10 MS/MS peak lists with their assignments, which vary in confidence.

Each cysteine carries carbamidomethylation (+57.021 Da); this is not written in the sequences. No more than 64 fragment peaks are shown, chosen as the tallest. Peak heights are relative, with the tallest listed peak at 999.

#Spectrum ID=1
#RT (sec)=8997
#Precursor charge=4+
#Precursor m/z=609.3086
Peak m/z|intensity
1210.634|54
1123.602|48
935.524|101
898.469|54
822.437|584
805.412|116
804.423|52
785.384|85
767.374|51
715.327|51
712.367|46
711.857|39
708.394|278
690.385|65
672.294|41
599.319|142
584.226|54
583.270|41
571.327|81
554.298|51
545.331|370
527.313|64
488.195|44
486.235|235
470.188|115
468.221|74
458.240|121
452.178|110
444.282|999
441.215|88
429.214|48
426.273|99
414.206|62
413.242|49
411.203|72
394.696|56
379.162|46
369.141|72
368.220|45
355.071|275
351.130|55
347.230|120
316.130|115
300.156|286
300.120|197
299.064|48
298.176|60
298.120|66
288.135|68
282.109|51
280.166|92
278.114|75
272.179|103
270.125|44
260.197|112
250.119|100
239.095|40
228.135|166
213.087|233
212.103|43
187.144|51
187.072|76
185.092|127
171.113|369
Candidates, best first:
- GLEWIGEINPDSSTINYTPSLK (prob. 55%)
- GLEWIGEIDPNSSTINYTPSLK (prob. 40%)
Different peptides fit this precursor.
Precursor neutral mass: 2433.205 Da
Fragment annotation for the leading candidate:
ion	m/z
b2	171.113
internal PS	185.092
internal GE	187.072
internal NP	212.103
internal PD	213.087
internal IN	228.135
internal NY-CO	250.119
y2	260.197
internal NY	278.114
internal PSL-H2O	280.166
internal PDS-H2O	282.109
internal EW-CO	288.135
internal EW-H2O	298.120
internal PSL	298.176
internal PDS	300.120
b3	300.156
internal EW	316.130
y3	347.230
internal NYT	379.162
internal LEW-H2O	411.203
internal IGEI	413.242
y4-H2O	426.273
internal LEW	429.214
y4	444.282
a4	458.240
b4-H2O	468.221
b4	486.235
y5	545.331
a5	571.327
b5	599.319
y6-H2O	690.385
y6	708.394
y13^2	711.857
b7-H2O	767.374
b7	785.384
y7-H2O	804.423
y7-NH3	805.412
y7	822.437
b8	898.469
y8	935.524
y10	1123.602
y11	1210.634

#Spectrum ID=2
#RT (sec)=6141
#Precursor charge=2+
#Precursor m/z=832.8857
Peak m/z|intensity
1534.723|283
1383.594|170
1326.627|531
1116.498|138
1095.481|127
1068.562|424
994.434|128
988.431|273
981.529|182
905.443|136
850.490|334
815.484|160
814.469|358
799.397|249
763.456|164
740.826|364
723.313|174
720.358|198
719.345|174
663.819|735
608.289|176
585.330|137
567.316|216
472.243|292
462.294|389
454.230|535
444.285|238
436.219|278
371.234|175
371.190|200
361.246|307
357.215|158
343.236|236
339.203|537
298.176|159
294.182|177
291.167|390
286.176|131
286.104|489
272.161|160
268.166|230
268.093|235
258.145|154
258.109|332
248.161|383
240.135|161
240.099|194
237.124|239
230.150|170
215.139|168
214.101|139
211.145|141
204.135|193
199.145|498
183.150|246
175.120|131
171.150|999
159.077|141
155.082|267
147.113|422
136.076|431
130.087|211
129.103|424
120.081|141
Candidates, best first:
- IAPGSGSTYYNEMFK (prob. 99%)
Chemical formula: C75H109N17O24S | Precursor neutral mass: 1663.757 Da | Residues whose order the peaks leave open: I1-A2, S5-S7, Y9-M13
Fragment annotation:
ion	m/z
immonium F	120.081
y1-H2O	129.103
y1-NH3	130.087
immonium Y	136.076
y1	147.113
y2	294.182
b4	339.203
y13^2	740.826
y7	994.434
y8	1095.481
y12	1383.594

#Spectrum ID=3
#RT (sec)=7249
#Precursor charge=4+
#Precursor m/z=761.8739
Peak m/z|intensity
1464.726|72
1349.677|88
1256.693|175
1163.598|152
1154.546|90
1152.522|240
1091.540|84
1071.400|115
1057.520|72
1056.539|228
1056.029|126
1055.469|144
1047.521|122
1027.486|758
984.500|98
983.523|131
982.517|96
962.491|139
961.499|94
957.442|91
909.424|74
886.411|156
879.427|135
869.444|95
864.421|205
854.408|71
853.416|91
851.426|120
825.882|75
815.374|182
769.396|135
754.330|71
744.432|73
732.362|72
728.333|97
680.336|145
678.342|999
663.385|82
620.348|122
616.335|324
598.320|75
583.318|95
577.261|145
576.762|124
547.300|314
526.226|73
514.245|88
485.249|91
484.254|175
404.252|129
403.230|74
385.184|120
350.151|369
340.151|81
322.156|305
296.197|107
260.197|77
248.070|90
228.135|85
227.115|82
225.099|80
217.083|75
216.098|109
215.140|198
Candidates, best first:
- VTISCSASQGISNYLNWYQQKPDGTVK (prob. 90%)
Chemical formula: C133H206N36O44S | Precursor neutral mass: 3043.466 Da | Residues whose order the peaks leave open: V1-Q9, G10-L15, Y18-Q20, P22-D23, G24-K27
Fragment annotation:
ion	m/z
b3-H2O	296.197
y4	404.252
y6-H2O	598.320
y6	616.335
y12^2	732.362
y7	744.432
y9-H2O	982.517
y9-NH3	983.523
y18-NH3^2	1047.521
y18^2	1056.029
y18^2 iso1	1056.539
y10	1163.598
y11	1349.677

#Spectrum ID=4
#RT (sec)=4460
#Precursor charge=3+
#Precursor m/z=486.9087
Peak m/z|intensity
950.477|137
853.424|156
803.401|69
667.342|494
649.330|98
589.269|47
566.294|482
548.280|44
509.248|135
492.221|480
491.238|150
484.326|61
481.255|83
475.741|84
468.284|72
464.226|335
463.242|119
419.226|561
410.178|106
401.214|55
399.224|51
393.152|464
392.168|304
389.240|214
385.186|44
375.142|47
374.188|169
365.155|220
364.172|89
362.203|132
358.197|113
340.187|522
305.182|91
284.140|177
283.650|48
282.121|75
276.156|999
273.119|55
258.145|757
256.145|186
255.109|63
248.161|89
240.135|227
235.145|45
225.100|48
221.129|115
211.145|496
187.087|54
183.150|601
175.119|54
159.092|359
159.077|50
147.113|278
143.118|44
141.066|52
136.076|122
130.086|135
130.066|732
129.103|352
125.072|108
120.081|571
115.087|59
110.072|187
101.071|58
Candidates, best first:
- QSYNLWTFGGGTK (prob. 90%)
Chemical formula: C67H95N17O20 | Precursor neutral mass: 1457.704 Da | Residues whose order the peaks leave open: Q1-L5
Fragment annotation:
ion	m/z
a1	101.071
immonium F	120.081
y1-H2O	129.103
y1-NH3	130.086
immonium Y	136.076
y1	147.113
immonium W	159.092
y2	248.161
internal GGGT	273.119
y6^2	283.650
y3	305.182
y4	362.203
y5-H2O	401.214
y5	419.226
internal WTFG	492.221
y6-H2O	548.280
y6	566.294
y7-H2O	649.330
y7	667.342
y8	853.424

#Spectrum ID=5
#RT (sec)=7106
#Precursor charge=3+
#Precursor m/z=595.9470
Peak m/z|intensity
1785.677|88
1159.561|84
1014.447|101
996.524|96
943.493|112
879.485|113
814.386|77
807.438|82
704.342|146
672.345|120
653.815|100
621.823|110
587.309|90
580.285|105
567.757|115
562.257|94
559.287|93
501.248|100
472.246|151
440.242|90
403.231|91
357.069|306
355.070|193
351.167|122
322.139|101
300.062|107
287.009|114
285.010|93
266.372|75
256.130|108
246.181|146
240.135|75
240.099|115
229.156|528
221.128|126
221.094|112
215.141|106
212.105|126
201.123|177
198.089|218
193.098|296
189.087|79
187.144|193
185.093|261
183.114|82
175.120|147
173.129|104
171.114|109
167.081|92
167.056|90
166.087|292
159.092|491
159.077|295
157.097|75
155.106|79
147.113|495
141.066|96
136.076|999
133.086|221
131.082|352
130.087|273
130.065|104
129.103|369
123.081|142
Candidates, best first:
- ASGYTFTDHIM(+15.99)NWVK (prob. 98%)
Chemical formula: C81H116N20O24S | Precursor neutral mass: 1784.819 Da | Residues whose order the peaks leave open: A1-S2, G3-Y4, T7-D8, H9-W13
Fragment annotation:
ion	m/z
y1-H2O	129.103
y1-NH3	130.087
a2	131.082
immonium Y	136.076
b2-H2O	141.066
y1	147.113
b2	159.077
immonium W	159.092
internal GY-CO	193.098
b3-H2O	198.089
internal GY	221.094
y2-NH3	229.156
y2	246.181
internal GYT	322.139
y7^2	472.246
y9^2	580.285
y10-CH4SO^2	621.823
y10^2	653.815
y11-CH4SO^2	672.345
y11^2	704.342
y13^2	814.386
y7-CH4SO	879.485
y7	943.493
y9	1159.561

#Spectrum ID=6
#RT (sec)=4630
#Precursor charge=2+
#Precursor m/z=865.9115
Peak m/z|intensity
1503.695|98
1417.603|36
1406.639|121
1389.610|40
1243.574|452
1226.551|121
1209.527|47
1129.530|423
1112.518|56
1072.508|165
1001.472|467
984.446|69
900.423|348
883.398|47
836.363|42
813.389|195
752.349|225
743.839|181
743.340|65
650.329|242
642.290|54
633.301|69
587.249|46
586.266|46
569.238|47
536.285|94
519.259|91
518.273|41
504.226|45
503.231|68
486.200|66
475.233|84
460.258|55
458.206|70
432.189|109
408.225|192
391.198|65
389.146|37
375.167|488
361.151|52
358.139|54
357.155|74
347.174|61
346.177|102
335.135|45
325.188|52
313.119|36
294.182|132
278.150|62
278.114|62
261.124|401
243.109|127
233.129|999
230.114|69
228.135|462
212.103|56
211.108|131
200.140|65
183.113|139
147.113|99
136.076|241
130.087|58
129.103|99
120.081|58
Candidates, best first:
- INPYNGATSYNQNFK (prob. 99%)
Chemical formula: C77H111N21O25 | Precursor neutral mass: 1729.808 Da | Residues whose order the peaks leave open: I1-N2
Fragment annotation:
ion	m/z
immonium F	120.081
y1-H2O	129.103
y1-NH3	130.087
immonium Y	136.076
y1	147.113
a2	200.140
b2-NH3	211.108
internal NP	212.103
b2	228.135
internal GAT	230.114
internal PY-CO	233.129
internal NQ	243.109
internal PY	261.124
internal YN	278.114
y2	294.182
b3	325.188
internal YNG	335.135
internal NQN	357.155
internal NPY	375.167
y3-NH3	391.198
y3	408.225
internal PYNG	432.189
y4-H2O	518.273
y4-NH3	519.259
y4	536.285
y5-NH3	633.301
b6-NH3	642.290
y5	650.329
y13-H2O^2	743.340
y13-NH3^2	743.839
y13^2	752.349
y6	813.389
y7-NH3	883.398
y7	900.423
y8-NH3	984.446
y8	1001.472
y9	1072.508
y10	1129.530
y11-NH3	1226.551
y11	1243.574
y12-NH3	1389.610
y12	1406.639
y13	1503.695

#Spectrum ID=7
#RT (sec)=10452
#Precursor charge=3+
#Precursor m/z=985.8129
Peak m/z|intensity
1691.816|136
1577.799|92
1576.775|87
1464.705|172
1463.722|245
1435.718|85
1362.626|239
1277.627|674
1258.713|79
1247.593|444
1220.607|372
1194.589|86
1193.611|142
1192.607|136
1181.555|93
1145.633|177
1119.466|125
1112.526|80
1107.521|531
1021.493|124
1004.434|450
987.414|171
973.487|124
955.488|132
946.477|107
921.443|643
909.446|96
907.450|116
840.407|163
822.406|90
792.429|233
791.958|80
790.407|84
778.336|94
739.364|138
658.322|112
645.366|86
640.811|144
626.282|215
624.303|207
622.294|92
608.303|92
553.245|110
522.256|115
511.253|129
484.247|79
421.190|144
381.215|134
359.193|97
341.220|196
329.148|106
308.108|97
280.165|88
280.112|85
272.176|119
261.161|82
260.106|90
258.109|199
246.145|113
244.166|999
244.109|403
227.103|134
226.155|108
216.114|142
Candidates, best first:
- QRPEQGLEWIGWIDPENGNTIYDPK (prob. 90%)
Chemical formula: C133H195N35O42 | Precursor neutral mass: 2954.417 Da | Residues whose order the peaks leave open: Q1-I13, P15-E16, G18-I21, P24-K25
Fragment annotation:
ion	m/z
internal GW-CO	216.114
y2-H2O	226.155
internal PE	227.103
internal GW	244.109
y2	244.166
internal EQ	258.109
y3	359.193
y4	522.256
b5-NH3	622.294
y11^2	624.303
y8	907.450
b8-NH3	921.443
y9	1021.493
b9-NH3	1107.521
b10-NH3	1220.607
y11	1247.593
b11-NH3	1277.627
y12	1362.626
b12-NH3	1463.722
b13-NH3	1576.775
b14-NH3	1691.816

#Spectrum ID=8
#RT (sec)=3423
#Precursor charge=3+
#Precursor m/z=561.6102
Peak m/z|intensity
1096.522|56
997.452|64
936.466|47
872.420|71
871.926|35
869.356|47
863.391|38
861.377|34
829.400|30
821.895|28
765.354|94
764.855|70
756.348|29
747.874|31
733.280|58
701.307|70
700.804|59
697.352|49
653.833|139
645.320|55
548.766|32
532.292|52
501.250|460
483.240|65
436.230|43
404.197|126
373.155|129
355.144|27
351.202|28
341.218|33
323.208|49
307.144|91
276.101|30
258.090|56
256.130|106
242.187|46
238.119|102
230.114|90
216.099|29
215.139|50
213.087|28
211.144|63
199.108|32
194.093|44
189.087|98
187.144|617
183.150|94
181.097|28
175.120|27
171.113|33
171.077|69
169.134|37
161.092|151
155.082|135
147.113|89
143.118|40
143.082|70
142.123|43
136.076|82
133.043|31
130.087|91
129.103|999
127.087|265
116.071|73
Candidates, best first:
- TSTSPIVKSFNRGEC (prob. 90%)
Chemical formula: C70H115N21O25S | Precursor neutral mass: 1681.809 Da | Residues whose order the peaks leave open: T1-S2, P5-I6, S9-C15
Fragment annotation:
ion	m/z
immonium C(cam)	133.043
a2	161.092
b2-H2O	171.077
b2	189.087
y9^2	548.766
y11-NH3^2	645.320
y11^2	653.833
y12^2	697.352
y13^2	747.874
y7	869.356
y8	997.452
y9	1096.522

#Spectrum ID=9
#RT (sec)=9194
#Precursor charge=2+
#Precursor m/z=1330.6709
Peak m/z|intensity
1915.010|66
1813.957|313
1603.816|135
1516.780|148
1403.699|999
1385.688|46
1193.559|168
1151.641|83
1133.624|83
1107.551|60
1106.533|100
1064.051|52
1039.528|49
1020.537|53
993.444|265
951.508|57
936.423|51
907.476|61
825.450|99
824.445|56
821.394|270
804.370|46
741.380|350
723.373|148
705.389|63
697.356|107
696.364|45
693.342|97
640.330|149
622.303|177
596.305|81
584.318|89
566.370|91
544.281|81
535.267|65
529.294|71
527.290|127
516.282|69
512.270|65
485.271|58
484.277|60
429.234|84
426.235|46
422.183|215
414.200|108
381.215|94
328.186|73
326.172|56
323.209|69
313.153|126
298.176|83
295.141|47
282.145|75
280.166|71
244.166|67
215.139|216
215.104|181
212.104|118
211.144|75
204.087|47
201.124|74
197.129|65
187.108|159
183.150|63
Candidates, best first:
- (+42.01)-DILM(+15.99)TQTPLSLPVSLGDQASISCR (prob. 90%)
Chemical formula: C112H190N30O40S2 | Precursor neutral mass: 2659.327 Da | Residues whose order the peaks leave open: D1-V13, S22-R24
Fragment annotation:
ion	m/z
y3	422.183
y4	535.267
y5	622.303
y6	693.342
y7-NH3	804.370
y7	821.394
y8	936.423
y9	993.444
y10	1106.533
y11	1193.559

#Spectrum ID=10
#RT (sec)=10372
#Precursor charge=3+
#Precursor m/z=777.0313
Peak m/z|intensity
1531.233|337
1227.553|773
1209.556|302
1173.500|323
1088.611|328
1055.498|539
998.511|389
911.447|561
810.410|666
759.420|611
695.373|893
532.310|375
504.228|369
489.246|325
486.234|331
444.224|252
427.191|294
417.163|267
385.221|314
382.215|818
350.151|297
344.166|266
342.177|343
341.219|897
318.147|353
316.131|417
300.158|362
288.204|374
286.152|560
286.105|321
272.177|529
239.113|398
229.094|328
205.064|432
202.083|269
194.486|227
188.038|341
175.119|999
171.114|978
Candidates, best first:
- GLEWLGM(+15.99)IWGDGSTDYNSALK (prob. 90%)
Chemical formula: C104H153N25O34S | Precursor neutral mass: 2328.072 Da | Residues whose order the peaks leave open: G1-L2, L5-W9, G10-D11, G12-S13, N17-K21
Fragment annotation:
ion	m/z
b2	171.114
b3	300.158
internal LGM(+15.99)	318.147
b4	486.234
internal WLGM(+15.99)	504.228
y5	532.310
y6	695.373
y7	810.410
y8	911.447
y10	1055.498
y12-H2O	1209.556
y12	1227.553

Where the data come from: The digest was prepared with trypsin. The peptide ions were fragmented by HCD; the mass spectrometer was Q Exactive HF.